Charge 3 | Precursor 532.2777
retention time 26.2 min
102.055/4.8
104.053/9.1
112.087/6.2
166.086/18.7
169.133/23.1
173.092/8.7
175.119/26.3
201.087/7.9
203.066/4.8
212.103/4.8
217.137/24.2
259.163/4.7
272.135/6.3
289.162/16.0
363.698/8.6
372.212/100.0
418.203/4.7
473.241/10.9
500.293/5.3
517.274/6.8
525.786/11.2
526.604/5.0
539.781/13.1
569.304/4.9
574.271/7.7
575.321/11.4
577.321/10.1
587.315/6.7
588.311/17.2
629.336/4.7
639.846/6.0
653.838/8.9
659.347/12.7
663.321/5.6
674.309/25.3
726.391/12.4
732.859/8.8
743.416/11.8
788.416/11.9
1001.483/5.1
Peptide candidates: {"LRD[-18.0106]ARPNMAAVENR": "strong, 85%"}
Modifications: dehydration on D3 | Molecular formula: C65H111N25O20S | Error: -2.8 ppm | Explained intensity: 36% | Backbone bonds with an ion: 8 of 13 | Protein match: NUDIX domain-containing protein (JK351_12485, A0A8T5C3S2) | Protein's organism: Haloferax volcanii | Residues the ladder does not order: L1-R2, D3-R5, P6-M8
Peak identities: E immonium at 102.06, M immonium at 104.05, R-NH3 immonium at 112.09, y1 at 175.12, y2-NH3 at 272.14, y2 at 289.16, y3 at 418.20, y4 at 517.27, precursor-NH3+++ at 526.60, b10++ at 539.78, b5-NH3 at 577.32, y5 at 588.31, b12++ at 653.84, y6 at 659.35, y12++ at 663.32, y13-NH3++ at 732.86, b7-NH3 at 788.42, y9 at 1001.48

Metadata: Taxon: Haloferax volcanii. The study maps the protein-protein interaction network of archaeal translation initiation factors and RNA polymerase subunits in Haloferax volcanii. N-terminally His6-tagged baits were overproduced in deletion or wild-type strains, affinity isolated under high salt, and co-isolated proteins identified by LC-MS/MS, with DHFR-overproducing and empty-vector strains as negative controls, in three biological replicates. Sample details: material: cytoplasmic extract, nickel affinity eluate; extract: His6-tag co-affinity isolation, tryptic digest. The digest was prepared with trypsin. Fragmentation: HCD; instrument: LTQ Orbitrap Velos.